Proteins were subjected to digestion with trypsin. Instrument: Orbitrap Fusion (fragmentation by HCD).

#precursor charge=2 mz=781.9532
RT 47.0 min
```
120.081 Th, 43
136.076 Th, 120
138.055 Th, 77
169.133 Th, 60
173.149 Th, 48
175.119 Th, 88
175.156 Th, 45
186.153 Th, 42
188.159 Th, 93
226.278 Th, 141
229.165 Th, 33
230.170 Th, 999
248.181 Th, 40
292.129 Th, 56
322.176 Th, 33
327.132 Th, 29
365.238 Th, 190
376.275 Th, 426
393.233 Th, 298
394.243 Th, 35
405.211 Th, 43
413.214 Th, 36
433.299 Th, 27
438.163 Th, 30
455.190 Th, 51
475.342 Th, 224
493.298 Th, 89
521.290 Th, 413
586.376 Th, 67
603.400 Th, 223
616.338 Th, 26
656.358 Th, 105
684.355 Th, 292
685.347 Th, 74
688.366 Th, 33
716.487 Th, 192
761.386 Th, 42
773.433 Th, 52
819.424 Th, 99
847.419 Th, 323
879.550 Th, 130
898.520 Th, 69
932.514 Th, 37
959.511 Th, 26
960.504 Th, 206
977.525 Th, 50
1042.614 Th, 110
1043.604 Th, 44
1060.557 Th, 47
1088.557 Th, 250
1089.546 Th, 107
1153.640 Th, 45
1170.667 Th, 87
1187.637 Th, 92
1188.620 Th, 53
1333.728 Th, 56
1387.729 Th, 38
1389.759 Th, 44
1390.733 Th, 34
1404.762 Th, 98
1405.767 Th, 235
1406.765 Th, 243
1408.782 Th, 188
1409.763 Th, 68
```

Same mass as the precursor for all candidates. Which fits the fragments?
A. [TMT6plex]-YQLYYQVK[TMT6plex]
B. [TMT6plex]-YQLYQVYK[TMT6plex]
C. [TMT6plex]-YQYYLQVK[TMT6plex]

Answer: C
Matching the b and y ions to the spectrum gives 10 for A, 6 for B and 14 for C.

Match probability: 0.99
Peaks accounted for: 376.275 [y1], 475.342 [y2], 603.400 [y3], 716.487 [y4], 879.550 [y5], 1042.614 [y6], 1170.667 [y7], 393.233 [b1], 521.290 [b2], 684.355 [b3], 847.419 [b4], 960.504 [b5], 1088.557 [b6], 1187.637 [b7], 586.376 [y3-NH3], 1153.640 [y7-NH3], 365.238 [a1], 493.298 [a2], 656.358 [a3], 819.424 [a4], 773.433 [precursor-NH3++], 292.129 [internal-QY], 327.132 [internal-YY], 405.211 [internal-YLQ], 455.190 [internal-QYY], 136.076 [imm. Y], 230.170 [intact tag]